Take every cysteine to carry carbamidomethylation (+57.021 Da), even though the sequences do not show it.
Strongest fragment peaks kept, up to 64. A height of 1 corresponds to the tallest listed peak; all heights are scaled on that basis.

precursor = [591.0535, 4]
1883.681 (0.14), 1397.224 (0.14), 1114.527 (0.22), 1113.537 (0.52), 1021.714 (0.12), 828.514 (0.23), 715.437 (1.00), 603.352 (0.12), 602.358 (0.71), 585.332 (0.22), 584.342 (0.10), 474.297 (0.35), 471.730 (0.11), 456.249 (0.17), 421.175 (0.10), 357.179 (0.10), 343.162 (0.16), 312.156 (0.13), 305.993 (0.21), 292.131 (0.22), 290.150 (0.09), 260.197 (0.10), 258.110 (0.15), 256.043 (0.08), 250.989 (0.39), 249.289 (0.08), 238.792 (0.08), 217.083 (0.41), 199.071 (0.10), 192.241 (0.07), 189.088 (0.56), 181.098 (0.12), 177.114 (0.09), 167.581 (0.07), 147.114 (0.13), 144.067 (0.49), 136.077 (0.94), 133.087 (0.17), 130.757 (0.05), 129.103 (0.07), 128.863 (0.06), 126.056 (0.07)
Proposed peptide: DTLSM(ox)AIHEVYQELIQDVLK (fairly confident)
Calculated mass: 2360.1934 Da; Bonds covered: 8 of 19; Species: Homo sapiens
Matched peaks: y1-H2O+ 129.103, immonium Y 136.077, y1+ 147.114, a2+ 189.088, b2-H2O+ 199.071, b2+ 217.083, internal-QE 258.110, y2+ 260.197, internal-YQ 292.131, b3-H2O+ 312.156, internal-QDV 343.162, internal-IQD 357.179, internal-YQE 421.175, internal-IQDV 456.249, y4+ 474.297, y5-H2O+ 584.342, y5-NH3+ 585.332, y5+ 602.358, y6+ 715.437, y7+ 828.514, b10+ 1113.537

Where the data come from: Derived from Homo sapiens. Digestion enzyme: trypsin. The method of fragmentation was HCD.